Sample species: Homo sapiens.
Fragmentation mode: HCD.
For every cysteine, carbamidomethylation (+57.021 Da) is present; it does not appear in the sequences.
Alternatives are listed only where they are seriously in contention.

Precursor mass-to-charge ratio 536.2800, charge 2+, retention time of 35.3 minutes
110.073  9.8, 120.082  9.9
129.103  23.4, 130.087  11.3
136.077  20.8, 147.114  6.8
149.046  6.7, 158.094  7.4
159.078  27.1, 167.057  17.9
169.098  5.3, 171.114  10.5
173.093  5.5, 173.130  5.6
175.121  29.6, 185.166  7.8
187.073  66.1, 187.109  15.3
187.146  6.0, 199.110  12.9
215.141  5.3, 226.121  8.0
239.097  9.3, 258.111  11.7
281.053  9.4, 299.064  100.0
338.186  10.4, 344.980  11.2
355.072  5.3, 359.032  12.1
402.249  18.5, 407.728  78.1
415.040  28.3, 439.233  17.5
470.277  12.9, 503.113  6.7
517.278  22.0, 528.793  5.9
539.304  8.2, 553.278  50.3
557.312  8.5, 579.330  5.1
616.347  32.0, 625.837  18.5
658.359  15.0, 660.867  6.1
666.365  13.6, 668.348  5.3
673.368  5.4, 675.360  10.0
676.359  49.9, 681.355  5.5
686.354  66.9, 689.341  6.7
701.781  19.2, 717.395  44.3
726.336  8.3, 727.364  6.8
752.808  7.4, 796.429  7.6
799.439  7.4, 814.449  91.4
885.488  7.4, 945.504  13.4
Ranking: {"DAAPTVDLNR": "99%"}
Modified residues: none
Molecular formula: C44H74N14O17
Calculated monoisotopic mass: 1070.5356 Da
Precursor error: +9.1 ppm
Explained intensity: 36%
From protein: Keratin, type I cuticular Ha1 (KRT31, Q15323)
Observed mass: 1070.545 Da
Residues the ladder does not order: D1-A2, L8-N9
Annotation:
158.094,y1-NH3
159.078,a2
175.121,y1
187.073,b2
258.111,b3
402.249,y3
407.728,y7++
517.278,y4
616.347,y5
717.395,y6
814.449,y7
885.488,y8